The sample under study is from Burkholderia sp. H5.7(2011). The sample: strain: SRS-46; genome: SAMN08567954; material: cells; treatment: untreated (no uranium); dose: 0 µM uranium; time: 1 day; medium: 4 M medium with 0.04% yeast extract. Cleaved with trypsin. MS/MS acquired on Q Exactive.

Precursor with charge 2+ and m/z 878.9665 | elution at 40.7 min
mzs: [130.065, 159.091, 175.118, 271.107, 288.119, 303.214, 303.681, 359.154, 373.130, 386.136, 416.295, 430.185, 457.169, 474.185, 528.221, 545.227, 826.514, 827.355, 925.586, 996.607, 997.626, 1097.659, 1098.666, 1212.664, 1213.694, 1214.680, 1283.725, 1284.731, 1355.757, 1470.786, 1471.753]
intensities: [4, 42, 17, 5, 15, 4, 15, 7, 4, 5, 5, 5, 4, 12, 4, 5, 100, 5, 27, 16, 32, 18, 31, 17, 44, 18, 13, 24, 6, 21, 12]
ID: WTDAADTAVPLAELKR
Assignment confidence: very strong
Share of listed intensity explained: 50%
Neutral mass: 1755.918 Da
Order not fixed by the main ion series: W1-A4, P10-E13
Fragment ions: 826.514: y7, 159.091: immonium W, 925.586: y8, 1097.659: y10, 175.118: y1, 996.607: y9, 288.119: internal TDA, 1283.725: y12, 359.154: internal TDAA, 416.295: y3, 545.227: b5, 303.214: y2